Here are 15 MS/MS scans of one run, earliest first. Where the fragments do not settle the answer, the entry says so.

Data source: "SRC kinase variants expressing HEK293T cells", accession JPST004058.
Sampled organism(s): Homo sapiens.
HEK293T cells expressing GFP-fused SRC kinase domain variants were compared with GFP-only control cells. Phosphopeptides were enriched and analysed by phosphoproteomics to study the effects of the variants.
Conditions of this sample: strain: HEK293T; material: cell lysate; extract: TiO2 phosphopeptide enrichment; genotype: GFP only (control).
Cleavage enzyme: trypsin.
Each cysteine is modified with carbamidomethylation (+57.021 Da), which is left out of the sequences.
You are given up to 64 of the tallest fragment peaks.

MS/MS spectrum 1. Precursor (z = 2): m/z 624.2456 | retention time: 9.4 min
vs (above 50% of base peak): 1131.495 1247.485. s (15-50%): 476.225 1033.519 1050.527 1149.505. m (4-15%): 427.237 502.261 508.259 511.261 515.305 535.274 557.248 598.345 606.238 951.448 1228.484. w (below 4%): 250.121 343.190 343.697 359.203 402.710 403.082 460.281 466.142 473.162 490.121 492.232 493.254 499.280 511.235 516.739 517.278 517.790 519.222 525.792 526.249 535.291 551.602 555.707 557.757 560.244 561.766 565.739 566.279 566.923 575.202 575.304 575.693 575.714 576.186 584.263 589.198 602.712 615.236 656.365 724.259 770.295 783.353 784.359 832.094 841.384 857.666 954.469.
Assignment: [+42.0106]-SS[+79.9663]PAST[+79.9663]PSRR [medium, 65%]; alternatively [+42.0106]-SS[+79.9663]PAS[+79.9663]TPSRR [very low, 10%]
Measured neutral mass: 1246.477 Da
Peak identities under the best match: y_4 515.31, y_6 783.35, y_8 951.45, y_8 2+ 476.23, y_5-H3PO4 598.35, y_6-H3PO4 2+ 343.19, y_8-H3PO4 2+ 427.24, precursor-H2O 2+ 615.24, precursor 1247.49

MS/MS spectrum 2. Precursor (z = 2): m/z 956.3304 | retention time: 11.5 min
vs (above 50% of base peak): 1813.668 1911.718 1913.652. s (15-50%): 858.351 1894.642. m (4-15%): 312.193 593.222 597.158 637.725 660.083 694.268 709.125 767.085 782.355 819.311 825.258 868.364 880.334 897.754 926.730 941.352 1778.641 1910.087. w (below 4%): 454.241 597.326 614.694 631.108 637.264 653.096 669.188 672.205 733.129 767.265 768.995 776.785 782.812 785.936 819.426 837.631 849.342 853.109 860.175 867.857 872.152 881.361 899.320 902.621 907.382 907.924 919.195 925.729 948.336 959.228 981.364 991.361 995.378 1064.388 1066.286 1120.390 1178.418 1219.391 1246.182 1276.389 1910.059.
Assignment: YVDEENS[+79.9663]DGETS[+79.9663]NHR [fairly high, 85%]; alternatively YVDEENS[+79.9663]DGET[+79.9663]SNHR [very low, 5%]
Mods: phosphorylation on S7 and phosphorylation on S12 | Precursor mass error: +5.5 ppm | Species: Homo sapiens | Measured neutral mass: 1910.646 Da | Order taken from the database: Y1-V2, D3-E5, N6-D8, G9-E10, S12-R15
Peak identities under the best match: y_4 593.22, y_5 694.27, y_7 880.33, y_10 1276.39, y_13 2+ 825.26, y_7-H3PO4 782.36, y_9-H3PO4 1064.39, y_10-H3PO4 1178.42, b_7-H3PO4 819.31, b_9-H3PO4 991.36, b_10-H3PO4 1120.39

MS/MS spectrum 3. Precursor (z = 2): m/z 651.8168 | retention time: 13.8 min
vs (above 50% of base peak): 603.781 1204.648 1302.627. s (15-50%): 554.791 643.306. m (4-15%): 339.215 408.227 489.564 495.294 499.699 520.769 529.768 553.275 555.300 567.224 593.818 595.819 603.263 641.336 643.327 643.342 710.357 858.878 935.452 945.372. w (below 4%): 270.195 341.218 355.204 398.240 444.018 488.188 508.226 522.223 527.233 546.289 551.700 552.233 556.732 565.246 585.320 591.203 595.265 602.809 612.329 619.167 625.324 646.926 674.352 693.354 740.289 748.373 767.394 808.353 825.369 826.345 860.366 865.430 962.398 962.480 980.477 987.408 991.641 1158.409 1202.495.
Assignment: QLDRQS[+79.9663]PGPPK [fairly high, 90%]
Mods: phosphorylation on S6 | Precursor mass error: +4.7 ppm | Species: Homo sapiens | Measured neutral mass: 1301.619 Da | Order taken from the database: Q1-Q5, P9-K11
Peak identities: y_3 341.22, y_4 398.24, y_5 495.29, b_5 641.34, b_8 962.40, b_6-H3PO4 710.36, b_8-NH3 945.37, b_10-H3PO4 2+ 529.77, precursor-NH3 2+ 643.31, precursor 1302.63

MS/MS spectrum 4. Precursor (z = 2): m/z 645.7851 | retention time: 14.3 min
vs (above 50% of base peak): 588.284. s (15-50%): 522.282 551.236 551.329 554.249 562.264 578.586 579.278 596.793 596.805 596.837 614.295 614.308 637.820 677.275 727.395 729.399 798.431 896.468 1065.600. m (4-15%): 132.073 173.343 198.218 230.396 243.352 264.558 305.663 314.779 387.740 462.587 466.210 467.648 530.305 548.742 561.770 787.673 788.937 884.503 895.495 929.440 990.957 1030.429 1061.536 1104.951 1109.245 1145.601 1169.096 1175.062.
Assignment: NGGS[+79.9663]PALNNNPR [fairly high, 90%]
Mods: phosphorylation on S4 | Precursor mass error: +3.3 ppm | Species: Homo sapiens | Measured neutral mass: 1289.556 Da | Order taken from the database: N1-P5, N8-R12
Peak identities: y_5 614.30, y_6 727.40, y_7 798.43, b_7 677.28, y_10-H2O 2+ 551.24, b_6-H3PO4 466.21, b_7-H3PO4 579.28, precursor-H3PO4 2+ 596.79

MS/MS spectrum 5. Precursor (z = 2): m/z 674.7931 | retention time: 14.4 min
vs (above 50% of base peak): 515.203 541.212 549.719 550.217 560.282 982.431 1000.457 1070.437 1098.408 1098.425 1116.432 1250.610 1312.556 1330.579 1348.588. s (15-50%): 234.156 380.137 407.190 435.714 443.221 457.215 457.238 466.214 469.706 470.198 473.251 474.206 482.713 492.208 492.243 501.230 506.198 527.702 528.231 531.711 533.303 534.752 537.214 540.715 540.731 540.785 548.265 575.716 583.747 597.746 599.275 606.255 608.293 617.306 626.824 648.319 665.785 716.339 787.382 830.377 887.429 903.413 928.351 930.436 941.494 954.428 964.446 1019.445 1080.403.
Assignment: RGSATSS[+79.9663]SNTSLT [medium, 70%]; alternatively RGSATSSS[+79.9663]NTSLT [very low, 25%]
Species: Homo sapiens | Measured neutral mass: 1347.572 Da
Peak identities under the best match: b_5 473.25, b_6 560.28, b_9 928.35, b_10 2+ 515.20, b_11 1116.43, b_8-H3PO4 716.34, b_9-H3PO4 830.38, b_10-H3PO4 2+ 466.21, b_10-H2O 2+ 506.20, b_11-H2O 1098.43, b_11-H2O 2+ 549.72, b_12-H2O 2+ 606.26, precursor-H2O 2+ 665.79, b_11-H2O 2+ iso1 550.22

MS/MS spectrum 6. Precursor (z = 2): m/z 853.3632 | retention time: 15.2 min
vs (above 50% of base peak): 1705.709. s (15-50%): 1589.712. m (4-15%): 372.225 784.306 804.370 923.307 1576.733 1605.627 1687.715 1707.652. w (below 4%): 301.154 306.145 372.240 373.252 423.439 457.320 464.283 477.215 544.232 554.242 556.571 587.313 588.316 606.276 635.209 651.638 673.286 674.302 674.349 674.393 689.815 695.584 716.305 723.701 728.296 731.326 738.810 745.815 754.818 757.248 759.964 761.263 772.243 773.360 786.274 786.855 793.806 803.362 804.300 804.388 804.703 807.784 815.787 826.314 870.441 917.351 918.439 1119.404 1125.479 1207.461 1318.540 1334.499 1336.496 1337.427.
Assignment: TQASSS[+79.9663]FQDSSQPAGK [medium, 65%]; alternatively TQASS[+79.9663]SFQDSSQPAGK [very low, 30%]
Species: Homo sapiens | Measured neutral mass: 1704.712 Da
Peak identities under the best match: y_4 372.23, y_6 587.31, y_7 674.35, y_12 1318.54, y_14 2+ 738.81, b_3 301.15, b_8 917.35, b_10 1119.40, b_12 1334.50, y_14-H3PO4 2+ 689.82, b_6-H3PO4 544.23, precursor-H3PO4 2+ 804.37, precursor 1705.71

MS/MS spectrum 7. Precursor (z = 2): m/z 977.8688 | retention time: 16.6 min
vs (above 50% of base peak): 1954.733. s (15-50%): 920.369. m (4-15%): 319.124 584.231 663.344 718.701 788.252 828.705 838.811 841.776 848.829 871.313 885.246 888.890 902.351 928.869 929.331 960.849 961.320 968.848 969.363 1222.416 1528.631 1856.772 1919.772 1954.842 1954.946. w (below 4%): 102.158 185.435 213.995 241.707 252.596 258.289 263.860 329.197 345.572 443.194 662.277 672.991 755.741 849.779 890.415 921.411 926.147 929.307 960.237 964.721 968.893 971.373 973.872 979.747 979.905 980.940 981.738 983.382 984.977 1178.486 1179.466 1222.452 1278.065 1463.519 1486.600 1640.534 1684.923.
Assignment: METVSNASSSSNPS[+79.9663]S[+79.9663]PGR [very low, 25%]; alternatively METVSNASSSS[+79.9663]NPSS[+79.9663]PGR [very low, 20%]; alternatively METVSNASSSS[+79.9663]NPS[+79.9663]SPGR [very low, 5%]
Measured neutral mass: 1953.723 Da
Peak identities under the best match: y_3 329.20, y_8 961.32, y_11 1222.42, b_6 662.28, y_16-H2O 2+ 838.81, b_4-H2O 443.19, b_12-NH3 1178.49, precursor-H3PO4 2+ 928.87, precursor-H2O 2+ 968.85, precursor-NH3 2+ 969.36, precursor 1954.73

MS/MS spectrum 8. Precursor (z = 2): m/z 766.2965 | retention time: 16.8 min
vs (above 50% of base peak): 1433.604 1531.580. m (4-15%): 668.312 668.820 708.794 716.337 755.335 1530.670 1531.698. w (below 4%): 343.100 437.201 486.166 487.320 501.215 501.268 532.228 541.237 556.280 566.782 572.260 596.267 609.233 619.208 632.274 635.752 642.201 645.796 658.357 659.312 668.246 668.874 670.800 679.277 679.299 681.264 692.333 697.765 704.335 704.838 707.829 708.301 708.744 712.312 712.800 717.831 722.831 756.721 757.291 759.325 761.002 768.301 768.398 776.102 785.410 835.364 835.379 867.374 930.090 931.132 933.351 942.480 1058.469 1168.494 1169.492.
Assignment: HQS[+79.9663]ESQGVGLS[+79.9663]DK [medium, 65%]; alternatively HQSES[+79.9663]QGVGLS[+79.9663]DK [very low, 25%]
Species: Homo sapiens | Measured neutral mass: 1530.578 Da
Peak identities under the best match: y_7 755.34, y_12 2+ 697.77, b_8 933.35, y_5-H3PO4 501.27, y_8-H3PO4 785.41, y_10-H2O 2+ 541.24, y_11-H3PO4 1168.49, b_6-H3PO4 679.28, b_8-H3PO4 835.36, precursor-H2O 2+ 757.29, precursor 1531.58

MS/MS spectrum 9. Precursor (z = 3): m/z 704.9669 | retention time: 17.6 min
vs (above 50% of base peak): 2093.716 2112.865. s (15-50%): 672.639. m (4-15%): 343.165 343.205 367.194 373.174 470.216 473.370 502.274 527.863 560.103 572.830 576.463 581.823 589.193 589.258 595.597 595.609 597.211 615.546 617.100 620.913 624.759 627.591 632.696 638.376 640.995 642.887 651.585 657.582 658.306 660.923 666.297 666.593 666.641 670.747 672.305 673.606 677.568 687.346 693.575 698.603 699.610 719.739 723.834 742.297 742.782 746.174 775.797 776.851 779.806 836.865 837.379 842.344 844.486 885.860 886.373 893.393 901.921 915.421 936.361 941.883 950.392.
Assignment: DVQSSLT[+79.9663]HSSRDSYRS[+79.9663]K [very low, 15%]; alternatively DVQSSLTHSSRDS[+79.9663]YRS[+79.9663]K [very low, 15%]; alternatively DVQSSLTHS[+79.9663]SRDSYRS[+79.9663]K [very low, 10%]; alternatively DVQSSLTHSS[+79.9663]RDSYRS[+79.9663]K [very low, 10%]
Measured neutral mass: 2111.879 Da
Peak identities under the best match: y_3 470.22, y_11 2+ 742.30, y_13 2+ 842.34, y_14 2+ 885.86, b_3 343.17, precursor-H3PO4 3+ 672.31, precursor-H3PO4 3+ iso1 672.64

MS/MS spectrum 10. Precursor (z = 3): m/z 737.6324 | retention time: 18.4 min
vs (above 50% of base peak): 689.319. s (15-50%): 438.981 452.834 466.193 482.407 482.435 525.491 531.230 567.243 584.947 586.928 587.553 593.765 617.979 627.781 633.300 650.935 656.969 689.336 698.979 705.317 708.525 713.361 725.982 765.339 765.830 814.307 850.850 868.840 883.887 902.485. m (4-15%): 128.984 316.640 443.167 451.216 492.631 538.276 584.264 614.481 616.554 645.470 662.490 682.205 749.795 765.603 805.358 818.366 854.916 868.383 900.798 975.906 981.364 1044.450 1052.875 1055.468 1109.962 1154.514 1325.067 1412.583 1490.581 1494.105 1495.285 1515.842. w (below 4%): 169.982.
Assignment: ENSGPVENGVS[+79.9663]DQEGEEQAR [fairly high, 90%]
Mods: phosphorylation on S11 | Precursor mass error: -0.3 ppm | Species: Homo sapiens | Measured neutral mass: 2209.875 Da | Order taken from the database: E1-V6, N8-S11, D12-Q13, G15-R20
Peak identities: y_6 689.32, y_7 818.37, y_9 2+ 531.23, y_13 2+ 749.80, y_14 2+ 814.31, b_6 584.26, y_14-H3PO4 2+ 765.34, y_18-NH3 2+ 975.91, b_6-NH3 567.24

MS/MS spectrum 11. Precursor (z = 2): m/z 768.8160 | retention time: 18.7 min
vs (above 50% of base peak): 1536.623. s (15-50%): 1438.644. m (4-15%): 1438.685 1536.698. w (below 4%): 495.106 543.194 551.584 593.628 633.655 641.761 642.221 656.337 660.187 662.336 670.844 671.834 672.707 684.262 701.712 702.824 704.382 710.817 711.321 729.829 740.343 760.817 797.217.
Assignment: GLQDGLRS[+79.9663]SSNS[+79.9663]R [very low, 15%]; alternatively GLQDGLRSS[+79.9663]SNS[+79.9663]R [very low, 15%]; alternatively GLQDGLRSS[+79.9663]S[+79.9663]NSR [very low, 10%]; alternatively GLQDGLRS[+79.9663]SS[+79.9663]NSR [very low, 10%]
Measured neutral mass: 1535.617 Da
Peak identities under the best match: y_4 543.19, y_6 797.22, precursor 1536.62

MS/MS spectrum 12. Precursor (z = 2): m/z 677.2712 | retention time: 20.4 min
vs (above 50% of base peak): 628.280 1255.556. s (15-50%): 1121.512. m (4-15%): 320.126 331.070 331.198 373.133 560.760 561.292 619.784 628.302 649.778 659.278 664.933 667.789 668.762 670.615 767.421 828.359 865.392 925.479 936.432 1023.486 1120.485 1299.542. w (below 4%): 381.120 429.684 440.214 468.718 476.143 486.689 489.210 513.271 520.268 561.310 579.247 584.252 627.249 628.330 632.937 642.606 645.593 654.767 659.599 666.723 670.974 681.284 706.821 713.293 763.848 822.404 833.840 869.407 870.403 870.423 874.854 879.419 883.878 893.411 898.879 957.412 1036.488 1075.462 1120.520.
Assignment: YS[+79.9663]SGGNFETPSK [high, 98%]
Mods: phosphorylation on S2 | Precursor mass error: -0.5 ppm | Species: Homo sapiens | Measured neutral mass: 1352.528 Da | Order taken from the database: Y1-S2, N6-F7, E8-T9, P10-K12
Peak identities: y_3 331.20, y_5 561.29, y_7 822.40, y_8 879.42, y_8 2+ 440.21, y_9 936.43, y_9 2+ 468.72, y_10 1023.49, b_2 331.07, b_3-H3PO4 320.13, precursor-H3PO4 2+ 628.28, precursor-NH3 2+ 668.76

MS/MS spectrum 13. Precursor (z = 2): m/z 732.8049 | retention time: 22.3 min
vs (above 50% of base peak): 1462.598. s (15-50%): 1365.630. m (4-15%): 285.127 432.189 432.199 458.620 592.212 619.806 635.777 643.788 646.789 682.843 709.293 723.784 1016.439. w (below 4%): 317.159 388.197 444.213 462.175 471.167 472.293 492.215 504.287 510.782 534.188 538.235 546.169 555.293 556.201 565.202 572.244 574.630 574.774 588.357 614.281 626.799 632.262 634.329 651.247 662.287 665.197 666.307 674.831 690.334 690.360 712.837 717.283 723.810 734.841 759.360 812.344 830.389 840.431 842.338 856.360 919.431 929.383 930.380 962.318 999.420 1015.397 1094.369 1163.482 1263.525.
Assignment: NSTFSAS[+79.9663]GETVER [medium, 75%]; alternatively NSTFS[+79.9663]ASGETVER [very low, 15%]
Species: Homo sapiens | Measured neutral mass: 1463.595 Da
Peak identities under the best match: y_4 504.29, y_6 690.33, y_9 1015.40, y_11 1263.53, y_11 2+ 632.26, y_7-H3PO4 759.36, y_8-H3PO4 830.39, y_12-H3PO4 2+ 626.80, b_4-H2O 432.19, precursor-H2O 2+ 723.81

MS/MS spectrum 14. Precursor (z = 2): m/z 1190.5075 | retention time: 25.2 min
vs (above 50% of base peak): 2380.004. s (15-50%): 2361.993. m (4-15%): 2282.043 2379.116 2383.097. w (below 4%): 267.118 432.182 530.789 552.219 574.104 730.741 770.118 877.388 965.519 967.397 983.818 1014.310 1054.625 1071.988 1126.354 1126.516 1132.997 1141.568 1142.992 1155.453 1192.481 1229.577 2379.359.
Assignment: EHYPVSS[+79.9663]PSSPS[+79.9663]PPAQPGGVSR [very low, 15%]; alternatively EHYPVSSPSS[+79.9663]PS[+79.9663]PPAQPGGVSR [very low, 15%]; alternatively EHYPVS[+79.9663]SPSSPS[+79.9663]PPAQPGGVSR [very low, 5%]; alternatively EHY[+79.9663]PVSSPSSPS[+79.9663]PPAQPGGVSR [very low, 5%]
Measured neutral mass: 2379.000 Da
Peak identities under the best match: y_10 965.52, y_12 1229.58, y_19-NH3 2+ 967.40, precursor 2380.00

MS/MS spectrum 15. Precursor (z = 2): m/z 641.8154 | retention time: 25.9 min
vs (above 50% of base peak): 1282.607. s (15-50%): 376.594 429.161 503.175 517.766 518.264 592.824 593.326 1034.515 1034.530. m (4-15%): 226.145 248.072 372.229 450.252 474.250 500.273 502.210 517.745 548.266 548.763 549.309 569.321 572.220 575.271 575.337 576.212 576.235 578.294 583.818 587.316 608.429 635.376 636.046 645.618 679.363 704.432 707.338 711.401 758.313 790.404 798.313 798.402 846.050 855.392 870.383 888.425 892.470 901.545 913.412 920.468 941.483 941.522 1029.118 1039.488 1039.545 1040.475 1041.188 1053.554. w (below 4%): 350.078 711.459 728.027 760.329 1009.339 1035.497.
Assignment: SRFT[+79.9663]PELQPK [medium, 80%]; alternatively S[+79.9663]RFTPELQPK [very low, 10%]
Species: Homo sapiens | Measured neutral mass: 1281.616 Da
Peak identities under the best match: y_3 372.23, y_6 711.40, y_8 1039.49, b_4 572.22, b_6 798.31, y_8-H3PO4 941.52, y_9-H3PO4 2+ 549.31, b_4-H3PO4 474.25, b_8-H3PO4 941.48, precursor-H3PO4 2+ 592.82, precursor 1282.61, precursor-H3PO4 2+ iso1 593.33